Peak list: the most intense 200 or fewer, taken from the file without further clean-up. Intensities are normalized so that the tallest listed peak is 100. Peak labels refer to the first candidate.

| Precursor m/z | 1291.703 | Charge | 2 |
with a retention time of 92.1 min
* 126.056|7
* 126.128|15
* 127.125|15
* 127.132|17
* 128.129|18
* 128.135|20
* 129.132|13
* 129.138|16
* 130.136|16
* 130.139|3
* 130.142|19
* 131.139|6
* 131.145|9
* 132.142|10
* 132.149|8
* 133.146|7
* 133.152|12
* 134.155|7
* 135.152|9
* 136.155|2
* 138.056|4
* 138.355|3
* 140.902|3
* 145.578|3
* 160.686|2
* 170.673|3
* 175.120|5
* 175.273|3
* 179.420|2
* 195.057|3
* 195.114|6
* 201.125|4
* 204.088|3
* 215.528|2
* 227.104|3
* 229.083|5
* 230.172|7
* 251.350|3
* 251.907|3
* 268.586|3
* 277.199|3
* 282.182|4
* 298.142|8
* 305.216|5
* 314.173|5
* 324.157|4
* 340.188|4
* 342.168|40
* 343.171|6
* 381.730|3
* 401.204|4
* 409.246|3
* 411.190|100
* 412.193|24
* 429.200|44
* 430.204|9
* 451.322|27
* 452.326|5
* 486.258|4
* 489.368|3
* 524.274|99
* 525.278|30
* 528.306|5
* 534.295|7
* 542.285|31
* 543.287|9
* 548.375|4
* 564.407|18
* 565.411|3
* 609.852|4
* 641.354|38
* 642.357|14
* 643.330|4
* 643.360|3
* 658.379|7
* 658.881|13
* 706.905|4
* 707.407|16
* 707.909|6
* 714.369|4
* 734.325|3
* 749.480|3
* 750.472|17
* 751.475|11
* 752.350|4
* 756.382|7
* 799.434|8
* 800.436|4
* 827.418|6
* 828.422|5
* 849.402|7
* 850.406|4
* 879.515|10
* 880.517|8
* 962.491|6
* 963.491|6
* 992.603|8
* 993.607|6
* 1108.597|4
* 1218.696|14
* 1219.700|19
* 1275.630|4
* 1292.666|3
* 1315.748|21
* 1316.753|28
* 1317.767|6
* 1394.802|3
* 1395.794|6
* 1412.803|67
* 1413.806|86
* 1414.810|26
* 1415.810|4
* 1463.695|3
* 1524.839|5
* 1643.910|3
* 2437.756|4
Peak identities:
451.322: y1
564.407: y2
750.472: y4
879.515: y5
992.603: y6
1218.696: y8
1315.748: y9
1412.803: y10
706.905: y10++
229.083: b2
342.168: b3
429.200: b4
542.285: b5
641.354: b6
756.382: b7
827.418: b8
1394.802: y10-H2O
324.157: b3-H2O
411.190: b4-H2O
524.274: b5-H2O
314.173: a3
401.204: a4
195.114: int PP
201.125: int LS
227.104: int EP
340.188: int PEI
534.295: int PPPEI
305.216: tag ion
126.128: reporter ion
127.125: reporter ion
127.132: reporter ion
128.129: reporter ion
128.135: reporter ion
129.132: reporter ion
129.138: reporter ion
130.136: reporter ion
130.139: reporter ion
130.142: reporter ion
131.139: reporter ion
131.145: reporter ion
132.142: reporter ion
132.149: reporter ion
133.146: reporter ion
133.152: reporter ion
134.155: reporter ion
135.152: reporter ion
136.155: reporter ion isotope
343.171: b3 isotope
412.193: b4-H2O isotope
430.204: b4 isotope
452.326: y1 isotope
525.278: b5-H2O isotope
543.287: b5 isotope
565.411: y2 isotope
642.357: b6 isotope
643.360: b6 2nd isotope
751.475: y4 isotope
828.422: b8 isotope
880.517: y5 isotope
993.607: y6 isotope
1219.700: y8 isotope
1316.753: y9 isotope
1317.767: y9 2nd isotope
1413.806: y10 isotope
1414.810: y10 2nd isotope
1415.810: y10 3rd isotope
Leading candidate: (ac)-ADLSLVDALTEPPPEIEGEIK(tmtpro)
ID confidence: 99%
PTMs: acetylation on the N-terminus and a TMTpro tag on K21 | Elemental formula: C109[13C]7H189N23[15N]2O40 | Calculated monoisotopic mass: 2581.3699 Da | Bond coverage: 15 of 20 | Precursor neutral mass: 2581.391 Da

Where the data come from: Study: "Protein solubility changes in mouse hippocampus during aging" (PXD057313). Organism(s): Mus musculus. The study examines how protein solubility changes in the mouse hippocampus during aging, profiling soluble and insoluble protein fractions. Samples from different ages and fractions were labelled with 18-plex TMT, pooled, and fractionated by basic pH reverse phase chromatography, so each run holds all conditions. The proteins underwent trypsin digestion. Fragmentation: HCD; instrument: Orbitrap Exploris 480.